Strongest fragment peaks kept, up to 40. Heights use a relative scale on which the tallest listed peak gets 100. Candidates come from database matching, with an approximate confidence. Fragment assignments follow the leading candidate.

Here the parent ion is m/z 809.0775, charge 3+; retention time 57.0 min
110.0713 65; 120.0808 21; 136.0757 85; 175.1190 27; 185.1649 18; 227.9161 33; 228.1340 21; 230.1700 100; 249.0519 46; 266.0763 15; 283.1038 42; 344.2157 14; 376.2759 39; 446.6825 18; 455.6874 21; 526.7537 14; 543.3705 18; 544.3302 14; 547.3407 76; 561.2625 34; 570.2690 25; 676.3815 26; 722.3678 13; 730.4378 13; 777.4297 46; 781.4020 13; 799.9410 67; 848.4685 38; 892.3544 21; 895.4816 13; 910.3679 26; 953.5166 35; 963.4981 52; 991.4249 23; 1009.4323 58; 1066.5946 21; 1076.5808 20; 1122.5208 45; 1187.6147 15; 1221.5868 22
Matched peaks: 110.07: immonium H, 228.13: internal-VQ, 230.17: cleaved tag, 376.28: y1, 446.68: b9-H2O^2, 455.69: b9^2, 547.34: y3, 676.38: y4, 777.43: y5, 848.47: y6, 892.35: b9-H2O, 910.37: b9, 963.50: y7, 991.42: b10-H2O, 1009.43: b10, 1076.58: y8, 1122.52: b11, 1187.61: y9-NH3, 1221.59: b12
Best hit: NPNASHSDSVLVQIDATEGNK[+229.1629]
ID confidence: 99%
Modified residues: a TMT 6/10/11-plex tag on K21; Elemental formula: C98[13C]4H166N29[15N]O38; Error: +0.9 ppm; Bond coverage: 11 of 20; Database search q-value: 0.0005; Neutral mass: 2424.211 Da; Stretches of unproven order: N1-S9, G19-N20

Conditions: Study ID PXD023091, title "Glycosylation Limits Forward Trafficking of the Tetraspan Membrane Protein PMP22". Organism of origin: Homo sapiens. Conditions of this sample: strain: HEK293; material: cell lysate; treatment: anti-myc co-immunoprecipitation (PMP22 bait); extract: anti-myc immunoprecipitate; method: TMT 6-plex, MudPIT LC-MS/MS. Proteolysis: trypsin. Frag. method: HCD.